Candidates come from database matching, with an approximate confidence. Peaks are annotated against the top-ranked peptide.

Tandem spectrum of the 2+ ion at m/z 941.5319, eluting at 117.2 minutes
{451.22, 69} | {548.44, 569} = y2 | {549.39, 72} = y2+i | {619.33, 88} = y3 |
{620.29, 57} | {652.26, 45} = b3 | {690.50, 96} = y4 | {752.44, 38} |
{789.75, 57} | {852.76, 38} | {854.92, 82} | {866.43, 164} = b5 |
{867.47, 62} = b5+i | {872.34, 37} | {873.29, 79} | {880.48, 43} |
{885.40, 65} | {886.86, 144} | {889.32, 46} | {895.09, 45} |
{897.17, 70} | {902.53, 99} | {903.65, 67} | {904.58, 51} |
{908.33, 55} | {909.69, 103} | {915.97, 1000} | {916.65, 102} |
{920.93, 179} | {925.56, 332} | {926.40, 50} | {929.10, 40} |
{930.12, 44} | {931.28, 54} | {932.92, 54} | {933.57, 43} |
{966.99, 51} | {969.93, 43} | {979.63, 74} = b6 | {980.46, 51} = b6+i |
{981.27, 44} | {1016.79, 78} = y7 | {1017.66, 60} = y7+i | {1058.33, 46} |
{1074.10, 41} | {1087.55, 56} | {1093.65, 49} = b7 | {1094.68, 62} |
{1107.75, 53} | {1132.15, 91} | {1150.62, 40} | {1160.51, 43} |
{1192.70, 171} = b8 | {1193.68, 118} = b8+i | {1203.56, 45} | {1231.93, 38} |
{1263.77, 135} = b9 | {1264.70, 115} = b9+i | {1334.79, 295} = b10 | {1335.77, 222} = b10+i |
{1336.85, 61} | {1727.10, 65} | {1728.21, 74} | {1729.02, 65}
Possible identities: {"(+304.21)-MSEVDLNVAAPK(+304.21)": "99%"}
Chemical formula: C70[13C]14H142N16[15N]4O25S
Calculated mass: 1881.0527 Da
Error: -1.8 ppm
Intensity explained: 38%
Bond coverage: 7 of 11
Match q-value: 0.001
Protein match: Neuroblast differentiation-associated protein AHNAK (AHNAK, Q09666)
Precursor neutral mass: 1881.049 Da
Specificity: one end was not made by the enzyme
Order not fixed by the main ion series: M1-E3, V4-D5, P11-K12

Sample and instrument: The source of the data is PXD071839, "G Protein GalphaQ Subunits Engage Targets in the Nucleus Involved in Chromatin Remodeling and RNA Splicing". Material from Homo sapiens was analysed. Sample conditions: strain: HEK293A; material: cells; extract: streptavidin pulldown of biotinylated proteins; multiplexed conditions: Galphaq(Q209L)-TurboID, Galphaq(wild type)-TurboID, TurboID-CaaX control. Proteins were cut into peptides with trypsin. MS2 spectra: CID, acquired on Orbitrap Fusion. Fragment tolerance: 0.5 m/z.